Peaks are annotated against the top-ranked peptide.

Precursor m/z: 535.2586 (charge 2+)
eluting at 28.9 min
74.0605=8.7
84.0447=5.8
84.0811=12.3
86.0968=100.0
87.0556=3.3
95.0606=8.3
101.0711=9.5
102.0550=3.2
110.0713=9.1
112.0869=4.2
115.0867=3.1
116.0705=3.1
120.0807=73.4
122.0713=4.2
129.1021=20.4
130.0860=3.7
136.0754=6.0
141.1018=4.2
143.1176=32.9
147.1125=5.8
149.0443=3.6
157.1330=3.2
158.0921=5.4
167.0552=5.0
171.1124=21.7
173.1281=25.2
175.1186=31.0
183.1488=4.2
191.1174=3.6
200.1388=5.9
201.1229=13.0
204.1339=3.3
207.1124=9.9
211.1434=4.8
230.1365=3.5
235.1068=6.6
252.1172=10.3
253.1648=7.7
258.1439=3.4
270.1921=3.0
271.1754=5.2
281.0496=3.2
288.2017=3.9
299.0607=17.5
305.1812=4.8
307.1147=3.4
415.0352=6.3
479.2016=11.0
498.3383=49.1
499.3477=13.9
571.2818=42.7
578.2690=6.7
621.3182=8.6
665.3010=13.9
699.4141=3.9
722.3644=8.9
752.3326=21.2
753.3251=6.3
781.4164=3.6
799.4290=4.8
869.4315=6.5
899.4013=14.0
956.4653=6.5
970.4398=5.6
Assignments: y1 175.12, y4 479.20, y5 578.27, y6 665.30, y7 752.33, y8 899.40, y9 970.44, b2 171.11, y1-NH3 158.09, a2 143.12, imm(R-NH3) 112.09, imm(F) 120.08
Peptide: VAFSSVSC[Carbamidomethyl]GR
Certainty: 0.99
Mods: carbamidomethylation on C8; Formula: C44H72N14O15S; Precursor mass error: +0.4 ppm; Explained intensity: 31%; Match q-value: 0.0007; Neutral mass: 1068.503 Da; Termini: one end was not made by the enzyme; Stretches of unproven order: S7-G9

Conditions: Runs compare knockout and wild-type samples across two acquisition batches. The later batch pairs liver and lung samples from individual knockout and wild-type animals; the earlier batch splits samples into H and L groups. The sample: material: liver. Digestion was done with trypsin. Method used for fragmentation: HCD.